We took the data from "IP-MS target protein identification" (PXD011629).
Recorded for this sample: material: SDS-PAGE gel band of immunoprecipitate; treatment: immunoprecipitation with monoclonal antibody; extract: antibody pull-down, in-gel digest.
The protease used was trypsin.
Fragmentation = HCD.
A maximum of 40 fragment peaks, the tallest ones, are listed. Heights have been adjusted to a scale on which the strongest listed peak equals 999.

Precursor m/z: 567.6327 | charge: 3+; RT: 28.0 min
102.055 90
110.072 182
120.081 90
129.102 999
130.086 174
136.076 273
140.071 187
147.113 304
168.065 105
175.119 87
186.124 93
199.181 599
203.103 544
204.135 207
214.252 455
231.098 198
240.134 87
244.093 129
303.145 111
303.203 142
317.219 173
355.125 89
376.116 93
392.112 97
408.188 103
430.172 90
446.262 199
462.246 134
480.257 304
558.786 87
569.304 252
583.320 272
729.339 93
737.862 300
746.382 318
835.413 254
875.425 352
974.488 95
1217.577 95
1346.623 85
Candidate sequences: {"LIKEDQVEYHEGLK": "almost certain, 98%"}
Modifications: none
Monoisotopic mass: 1699.8781 Da
Precursor mass error: -1.1 ppm
Share of listed intensity explained: 55%
Bonds covered: 10 of 13
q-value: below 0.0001
Taxon: Homo sapiens
Neutral mass: 1699.876 Da
Order not fixed by the main ion series: D5-Q6, G12-L13
Annotated peaks:
m/z 129.102: y1-H2O
m/z 199.181: a2
m/z 875.425: y7
m/z 746.382: y6
m/z 147.113: y1
m/z 737.862: y12++
m/z 136.076: imm(Y)
m/z 583.320: y5
m/z 446.262: y4
m/z 110.072: imm(H)
m/z 130.086: y1-NH3
m/z 317.219: y3
m/z 244.093: DQ internal
m/z 1217.577: y10
m/z 974.488: y8
m/z 430.172: EYH internal
m/z 102.055: imm(E)
m/z 1346.623: y11